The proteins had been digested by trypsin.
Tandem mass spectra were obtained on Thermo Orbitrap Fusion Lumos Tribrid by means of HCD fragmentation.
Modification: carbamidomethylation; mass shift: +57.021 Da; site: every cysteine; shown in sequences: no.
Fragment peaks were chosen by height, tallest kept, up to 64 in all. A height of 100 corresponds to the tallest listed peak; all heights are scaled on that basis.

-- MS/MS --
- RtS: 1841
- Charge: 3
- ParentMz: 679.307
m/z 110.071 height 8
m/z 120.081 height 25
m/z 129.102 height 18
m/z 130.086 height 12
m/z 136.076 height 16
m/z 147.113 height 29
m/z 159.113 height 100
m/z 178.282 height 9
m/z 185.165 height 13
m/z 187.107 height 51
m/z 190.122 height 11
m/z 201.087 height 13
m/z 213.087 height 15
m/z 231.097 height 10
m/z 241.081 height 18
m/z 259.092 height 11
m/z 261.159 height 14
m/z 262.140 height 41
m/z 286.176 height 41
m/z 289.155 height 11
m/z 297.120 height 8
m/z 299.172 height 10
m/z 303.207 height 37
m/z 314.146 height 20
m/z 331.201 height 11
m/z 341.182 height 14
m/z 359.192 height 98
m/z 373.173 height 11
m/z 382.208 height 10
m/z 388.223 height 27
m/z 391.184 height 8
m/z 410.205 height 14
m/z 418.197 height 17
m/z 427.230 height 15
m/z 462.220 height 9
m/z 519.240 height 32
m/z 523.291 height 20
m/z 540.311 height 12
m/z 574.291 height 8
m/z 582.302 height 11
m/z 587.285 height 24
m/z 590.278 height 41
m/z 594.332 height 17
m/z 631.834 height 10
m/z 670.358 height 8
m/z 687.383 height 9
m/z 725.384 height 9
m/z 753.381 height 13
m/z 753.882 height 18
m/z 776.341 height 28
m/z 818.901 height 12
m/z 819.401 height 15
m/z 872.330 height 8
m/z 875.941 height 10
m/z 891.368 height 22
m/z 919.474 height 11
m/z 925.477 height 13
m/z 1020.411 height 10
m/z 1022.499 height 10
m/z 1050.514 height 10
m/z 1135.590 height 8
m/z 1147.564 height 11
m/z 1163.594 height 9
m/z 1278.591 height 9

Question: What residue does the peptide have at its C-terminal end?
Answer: The residue is lysine (K).

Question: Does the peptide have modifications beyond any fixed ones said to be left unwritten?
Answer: The answer is no.

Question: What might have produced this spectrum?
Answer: QNALLFAEEEDGEAGAEDK (very high)

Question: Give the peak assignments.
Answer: y1 at 147.113 | y2 at 262.140 | y3 at 391.184 | y4 at 462.220 | y5 at 519.240 | y6 at 590.278 | y8 at 776.341 | y9 at 891.368 | y10 at 1020.411 | b3 at 314.146 | b4 at 427.230 | b5 at 540.311 | b6 at 687.383 | y1-H2O at 129.102 | y1-NH3 at 130.086 | y3-H2O at 373.173 | b3-NH3 at 297.120 | b4-NH3 at 410.205 | b5-NH3 at 523.291 | b6-NH3 at 670.358 | internal-NAL at 299.172 | immonium F at 120.081

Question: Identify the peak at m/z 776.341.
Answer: m/z: 776.341 | Ion: y8 | Description: the last 8 residues (GEAGAEDK), charge 1+

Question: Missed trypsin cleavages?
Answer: No.

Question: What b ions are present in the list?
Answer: b3, b4, b5 and b6.

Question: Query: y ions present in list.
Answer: y1, y2, y3, y4, y5, y6, y8, y9 and y10.